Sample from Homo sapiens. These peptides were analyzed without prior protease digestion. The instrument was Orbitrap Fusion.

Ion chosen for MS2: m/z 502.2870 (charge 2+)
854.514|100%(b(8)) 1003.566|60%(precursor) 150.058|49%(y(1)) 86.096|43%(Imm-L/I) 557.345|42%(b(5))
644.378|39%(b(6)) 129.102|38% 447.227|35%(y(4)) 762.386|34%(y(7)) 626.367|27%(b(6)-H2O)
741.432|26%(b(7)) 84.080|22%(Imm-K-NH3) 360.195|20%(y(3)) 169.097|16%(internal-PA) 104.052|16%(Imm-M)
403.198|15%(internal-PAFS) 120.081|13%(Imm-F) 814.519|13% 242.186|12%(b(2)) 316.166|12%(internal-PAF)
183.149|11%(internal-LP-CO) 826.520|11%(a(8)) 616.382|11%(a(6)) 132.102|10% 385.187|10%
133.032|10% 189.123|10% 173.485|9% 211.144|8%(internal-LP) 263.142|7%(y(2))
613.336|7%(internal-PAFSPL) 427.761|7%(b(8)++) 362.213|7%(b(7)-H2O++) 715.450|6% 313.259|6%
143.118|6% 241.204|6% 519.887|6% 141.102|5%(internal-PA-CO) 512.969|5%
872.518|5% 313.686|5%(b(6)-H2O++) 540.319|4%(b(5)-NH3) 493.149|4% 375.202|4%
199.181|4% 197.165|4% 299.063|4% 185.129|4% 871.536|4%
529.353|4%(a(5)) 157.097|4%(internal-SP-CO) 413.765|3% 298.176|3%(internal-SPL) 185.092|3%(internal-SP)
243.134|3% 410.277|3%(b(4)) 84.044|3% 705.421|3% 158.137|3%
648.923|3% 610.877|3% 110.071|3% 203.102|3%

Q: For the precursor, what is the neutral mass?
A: 1002.559 Da. Working: subtract the proton mass 1.00728 from the m/z, then multiply by 2.

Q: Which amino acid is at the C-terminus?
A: Methionine (M)

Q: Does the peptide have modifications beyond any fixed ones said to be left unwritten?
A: No reportable modification.

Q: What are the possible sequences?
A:
- KLPAFSPLM (confidence 0.99)

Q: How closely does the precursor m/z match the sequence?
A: Error +2.2 ppm vs. calculated m/z 502.2859.

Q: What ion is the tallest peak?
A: That's b(8) at m/z 854.514, in other words the first 8 residues (KLPAFSPL), charge 1+.

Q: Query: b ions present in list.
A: b2, b4, b5, b6, b7 and b8.